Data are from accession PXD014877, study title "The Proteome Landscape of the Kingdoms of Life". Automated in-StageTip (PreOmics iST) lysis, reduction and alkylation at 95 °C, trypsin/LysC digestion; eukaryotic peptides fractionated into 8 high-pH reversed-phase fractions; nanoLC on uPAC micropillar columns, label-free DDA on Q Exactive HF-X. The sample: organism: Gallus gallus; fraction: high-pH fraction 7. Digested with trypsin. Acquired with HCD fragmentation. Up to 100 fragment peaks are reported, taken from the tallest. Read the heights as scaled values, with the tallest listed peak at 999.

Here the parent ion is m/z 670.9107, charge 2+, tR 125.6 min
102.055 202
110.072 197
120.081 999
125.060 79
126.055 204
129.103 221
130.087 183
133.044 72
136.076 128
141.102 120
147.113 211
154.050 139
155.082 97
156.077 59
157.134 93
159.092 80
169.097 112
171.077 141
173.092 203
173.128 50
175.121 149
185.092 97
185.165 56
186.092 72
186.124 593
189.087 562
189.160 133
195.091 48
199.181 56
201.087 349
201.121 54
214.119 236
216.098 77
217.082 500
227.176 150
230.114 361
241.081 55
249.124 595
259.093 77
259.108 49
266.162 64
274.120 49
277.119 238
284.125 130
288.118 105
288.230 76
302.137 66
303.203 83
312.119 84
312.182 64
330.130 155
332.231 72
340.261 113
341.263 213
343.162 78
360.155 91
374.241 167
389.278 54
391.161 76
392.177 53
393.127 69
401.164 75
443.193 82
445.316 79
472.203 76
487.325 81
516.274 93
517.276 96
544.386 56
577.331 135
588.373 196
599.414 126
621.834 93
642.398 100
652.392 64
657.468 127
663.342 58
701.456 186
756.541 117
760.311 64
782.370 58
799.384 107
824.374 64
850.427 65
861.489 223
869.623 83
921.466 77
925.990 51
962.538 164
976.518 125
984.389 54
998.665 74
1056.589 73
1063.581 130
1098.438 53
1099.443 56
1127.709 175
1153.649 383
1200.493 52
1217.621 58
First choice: NVEELVIVLK(cam)K (prob. 0.75)
Neutral mass: 1339.807 Da
Assignments: 102.055 -> imm E | 129.103 -> y1-H2O | 130.087 -> y1-NH3 | 147.113 -> y1 | 186.124 -> a2 | 214.119 -> b2 | 332.231 -> y2 | 343.162 -> b3 | 445.316 -> y3 | 472.203 -> b4 | 544.386 -> y4 | 657.468 -> y5 | 756.541 -> y6 | 869.623 -> y7 | 998.665 -> y8 | 1127.709 -> y9